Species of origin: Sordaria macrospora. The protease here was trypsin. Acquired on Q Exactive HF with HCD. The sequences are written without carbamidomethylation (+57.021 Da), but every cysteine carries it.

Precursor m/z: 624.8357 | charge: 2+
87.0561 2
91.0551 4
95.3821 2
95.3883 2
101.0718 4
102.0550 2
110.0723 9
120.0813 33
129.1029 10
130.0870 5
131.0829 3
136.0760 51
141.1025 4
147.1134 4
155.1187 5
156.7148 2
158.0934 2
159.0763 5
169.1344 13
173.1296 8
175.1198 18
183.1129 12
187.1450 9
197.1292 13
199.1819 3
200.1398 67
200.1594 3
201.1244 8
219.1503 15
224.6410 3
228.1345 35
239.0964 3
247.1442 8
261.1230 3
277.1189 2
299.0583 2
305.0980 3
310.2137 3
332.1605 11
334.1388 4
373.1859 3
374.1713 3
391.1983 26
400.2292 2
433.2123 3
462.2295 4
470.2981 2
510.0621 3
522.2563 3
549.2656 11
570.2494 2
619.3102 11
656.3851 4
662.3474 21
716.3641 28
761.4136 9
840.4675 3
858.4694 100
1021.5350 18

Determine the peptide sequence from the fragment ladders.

Neutral mass 1247.657 Da (precursor m/z 624.8357, 2+).

From a start of water plus a proton (19.018), the y ions read from the C-terminal end:
y1 175.1198: +156.1020 = R
y(n) 462.2295: +287.1097 = a gap, perhaps T + W
y(n) 549.2656: +87.0361 = S
y(n) 662.3474: +113.0818 = L/I
y(n) 761.4136: +99.0662 = V
y(n) 1021.5350: +260.1214 = a gap, perhaps L/I + M(+15.99), or P + Y
Remaining mass between the last y ion and MH+: 227.13 = a gap, perhaps A + R, or L/I + N, or Q + V

b ions, from the N-terminus, starting at a proton (1.007):
b2 228.1345: +227.1272 = a gap, perhaps A + R, or L/I + N, or Q + V
b3 391.1983: +163.0638 = Y
b(n) 858.4694: +467.2711 = a gap (residues unknown)
Last b ion to MH+ minus water: 372.18 = a gap (residues unknown)

Joining the ladders at b 391.1983 and y 761.4136: 97.06 = P
Joining the ladders at b 858.4694 and y 462.2295: 71.03 = A
Joining the ladders at b 858.4694 and y 175.1198: 216.08 = a gap, perhaps D + T, or E + S

Putting the steps together: [227.1272 Da]YPVLSA[216.08 Da]R. This is not a full sequence. Read L as L or I.

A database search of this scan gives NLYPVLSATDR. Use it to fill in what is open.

227.1272 = NL (calculated 227.127)
216.08 = TD (calculated 216.075)
Its calculated mass is 1247.651 Da, and the precursor gives 1247.657.

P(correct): 0.99
Peak identities:
| m/z | ion |
|---|---|
| 87.0561 | a1 |
| 131.0829 | int. SA-28 |
| 136.0760 | imm. Y |
| 158.0934 | y1-17 |
| 159.0763 | int. SA |
| 169.1344 | int. PV-28 |
| 173.1296 | int. LS-28 |
| 175.1198 | y1 |
| 183.1129 | int. LS-18 |
| 197.1292 | int. PV |
| 200.1398 | a2 |
| 201.1244 | int. LS |
| 228.1345 | b2 |
| 261.1230 | int. YP |
| 310.2137 | int. PVL |
| 373.1859 | b3-18 |
| 374.1713 | b3-17 |
| 391.1983 | b3 |
| 462.2295 | y4 |
| 549.2656 | y5 |
| 662.3474 | y6 |
| 761.4136 | y7 |
| 840.4675 | b8-18 |
| 858.4694 | b8 |
| 1021.5350 | y9 |